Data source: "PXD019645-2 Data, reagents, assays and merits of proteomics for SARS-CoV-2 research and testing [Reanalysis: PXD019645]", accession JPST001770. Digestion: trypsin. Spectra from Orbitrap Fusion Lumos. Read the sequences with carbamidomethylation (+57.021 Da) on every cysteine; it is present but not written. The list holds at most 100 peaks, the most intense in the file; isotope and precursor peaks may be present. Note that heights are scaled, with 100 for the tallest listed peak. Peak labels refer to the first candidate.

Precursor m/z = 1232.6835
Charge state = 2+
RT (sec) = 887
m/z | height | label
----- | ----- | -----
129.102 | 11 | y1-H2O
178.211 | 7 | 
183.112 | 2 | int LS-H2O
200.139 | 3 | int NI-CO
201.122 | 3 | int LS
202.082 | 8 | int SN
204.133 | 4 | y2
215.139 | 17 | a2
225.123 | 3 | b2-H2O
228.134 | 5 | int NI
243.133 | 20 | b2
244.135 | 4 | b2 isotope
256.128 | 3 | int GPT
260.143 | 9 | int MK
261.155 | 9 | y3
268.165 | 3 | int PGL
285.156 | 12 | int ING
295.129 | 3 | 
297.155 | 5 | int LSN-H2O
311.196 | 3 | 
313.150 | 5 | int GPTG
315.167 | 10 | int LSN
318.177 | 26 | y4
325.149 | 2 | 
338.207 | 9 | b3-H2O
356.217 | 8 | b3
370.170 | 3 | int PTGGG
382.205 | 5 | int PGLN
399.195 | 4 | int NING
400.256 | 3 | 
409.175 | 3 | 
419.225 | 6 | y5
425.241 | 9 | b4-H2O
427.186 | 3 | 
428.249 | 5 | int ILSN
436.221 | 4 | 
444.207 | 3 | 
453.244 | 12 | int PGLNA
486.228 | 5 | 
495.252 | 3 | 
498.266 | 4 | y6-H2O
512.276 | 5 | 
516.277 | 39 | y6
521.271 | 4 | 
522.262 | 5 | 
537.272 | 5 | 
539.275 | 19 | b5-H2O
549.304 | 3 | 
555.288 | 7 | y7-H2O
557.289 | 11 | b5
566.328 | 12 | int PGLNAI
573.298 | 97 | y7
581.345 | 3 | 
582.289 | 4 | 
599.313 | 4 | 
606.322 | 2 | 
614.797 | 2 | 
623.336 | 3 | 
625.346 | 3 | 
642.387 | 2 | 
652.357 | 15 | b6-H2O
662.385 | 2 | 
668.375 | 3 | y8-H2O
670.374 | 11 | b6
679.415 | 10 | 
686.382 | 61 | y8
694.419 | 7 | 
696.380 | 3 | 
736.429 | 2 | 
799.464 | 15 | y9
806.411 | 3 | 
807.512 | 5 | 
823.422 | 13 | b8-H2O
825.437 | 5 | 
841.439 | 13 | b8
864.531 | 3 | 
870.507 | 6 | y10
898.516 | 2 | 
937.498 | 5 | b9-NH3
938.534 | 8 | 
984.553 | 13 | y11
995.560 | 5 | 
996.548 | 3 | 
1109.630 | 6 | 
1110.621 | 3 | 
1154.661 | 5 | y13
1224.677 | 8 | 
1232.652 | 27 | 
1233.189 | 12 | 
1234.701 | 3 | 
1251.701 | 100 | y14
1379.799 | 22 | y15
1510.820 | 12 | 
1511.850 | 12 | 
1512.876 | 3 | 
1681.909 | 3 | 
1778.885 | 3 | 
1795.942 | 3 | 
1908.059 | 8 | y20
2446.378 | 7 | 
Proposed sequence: EILSNINGIMKPGLNAILGPTGGGK
Confidence: 0.99
Modified residues: none | Molecular formula: C108H186N30O33S | Intensity explained: 74% | Backbone bonds with an ion: 18 of 24 | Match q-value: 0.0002 | Residues whose order the peaks leave open: E1-I2, S4-N5, N7-G8, I9-M10, G13-L14, G24-K25